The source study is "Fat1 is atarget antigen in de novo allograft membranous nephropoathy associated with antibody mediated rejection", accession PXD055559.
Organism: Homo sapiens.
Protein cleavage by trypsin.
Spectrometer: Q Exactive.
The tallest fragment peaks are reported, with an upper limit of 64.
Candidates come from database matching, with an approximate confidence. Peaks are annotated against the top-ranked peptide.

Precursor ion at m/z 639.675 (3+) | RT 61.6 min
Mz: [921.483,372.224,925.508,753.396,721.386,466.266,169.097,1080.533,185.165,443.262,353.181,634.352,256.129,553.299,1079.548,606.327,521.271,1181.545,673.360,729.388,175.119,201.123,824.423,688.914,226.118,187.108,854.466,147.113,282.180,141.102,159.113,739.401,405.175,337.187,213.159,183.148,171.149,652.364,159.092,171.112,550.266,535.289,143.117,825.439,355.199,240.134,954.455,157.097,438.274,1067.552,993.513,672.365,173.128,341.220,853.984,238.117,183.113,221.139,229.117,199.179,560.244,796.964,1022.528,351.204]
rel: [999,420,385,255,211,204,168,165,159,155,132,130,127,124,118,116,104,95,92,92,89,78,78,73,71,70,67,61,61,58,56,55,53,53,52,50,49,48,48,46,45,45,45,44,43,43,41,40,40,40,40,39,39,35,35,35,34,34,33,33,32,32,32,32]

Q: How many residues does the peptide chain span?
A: A total of 19 residues.

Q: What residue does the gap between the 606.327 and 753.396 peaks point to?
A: The two peaks differ by 147.069; this matches phenylalanine (F), residue mass 147.068.

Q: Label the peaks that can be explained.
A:
y1+	147.113
y3+	372.224
y4+	443.262
y5+	606.327
y6+	753.396
y7+	824.423
y8+	921.483
y10+	1079.548
b4+	353.181
b5+	466.266
b6+	553.299
b7+	652.364
b8+	739.401
b10+	925.508
y3-NH3+	355.199
b6-H2O+	535.289
b7-H2O+	634.352
b8-H2O+	721.386
a2+	157.097
a5+	438.274
internal-PA-CO	141.102
internal-SV-CO	159.113
internal-PA	169.097
internal-IS-CO	173.128
internal-IS-H2O	183.113
internal-SV	187.108
internal-IS	201.123
internal-PQ	226.118
internal-SPA-H2O	238.117
internal-APA	240.134
internal-SPA	256.129
internal-PAI	282.180
internal-PAFYA	550.266

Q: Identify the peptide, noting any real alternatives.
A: PSPAISVSVSAPAFYAPQK, probability 0.98

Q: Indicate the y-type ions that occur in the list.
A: y1, y3, y4, y5, y6, y7, y8 and y10.